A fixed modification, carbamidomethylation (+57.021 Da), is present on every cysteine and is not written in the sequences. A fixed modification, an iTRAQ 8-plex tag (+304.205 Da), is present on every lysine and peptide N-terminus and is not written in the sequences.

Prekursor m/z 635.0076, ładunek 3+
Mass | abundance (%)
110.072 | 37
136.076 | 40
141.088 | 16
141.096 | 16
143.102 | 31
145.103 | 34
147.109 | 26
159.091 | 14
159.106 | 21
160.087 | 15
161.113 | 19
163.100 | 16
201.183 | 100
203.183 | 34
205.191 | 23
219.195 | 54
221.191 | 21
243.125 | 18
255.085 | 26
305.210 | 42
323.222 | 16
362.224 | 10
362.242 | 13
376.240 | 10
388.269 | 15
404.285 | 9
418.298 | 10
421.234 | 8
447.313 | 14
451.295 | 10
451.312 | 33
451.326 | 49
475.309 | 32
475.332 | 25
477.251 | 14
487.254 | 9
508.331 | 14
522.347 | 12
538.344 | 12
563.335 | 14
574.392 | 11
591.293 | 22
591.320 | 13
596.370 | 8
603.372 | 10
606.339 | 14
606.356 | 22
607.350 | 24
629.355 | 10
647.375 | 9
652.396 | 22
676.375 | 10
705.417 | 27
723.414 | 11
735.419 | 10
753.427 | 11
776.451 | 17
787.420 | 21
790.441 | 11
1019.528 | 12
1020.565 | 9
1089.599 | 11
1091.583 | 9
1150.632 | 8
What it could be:
1. GLMVAENMTSNK [98%]
PTMs: only the fixed ones
Molecular formula: C66[13C]14H139N21[15N]2O25S2
Theoretical neutral mass: 1902.0164 Da
Bond coverage: 9 of 11
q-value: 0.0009
Order not fixed by the main ion series: E6-N7, S10-N11
Identified fragments:
y1+: 451.312
y3+: 652.396
y4+: 753.427
b1+: 362.224
b2+: 475.309
b3+: 606.356
b4+: 705.417
b5+: 776.451
b7+: 1019.528
y4-H2O+: 735.419
y8-NH3++: 591.293
a2+: 447.313
cleaved tag: 305.210

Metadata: Organism of origin: Arachis hypogaea. Experimental condition: run type: fraction series; material: shell; extract: high-pH reversed-phase peptide fraction; itraq channels: mixed treatment conditions. The peptides come from proteins digested with trypsin. These spectra were measured on TripleTOF 5600.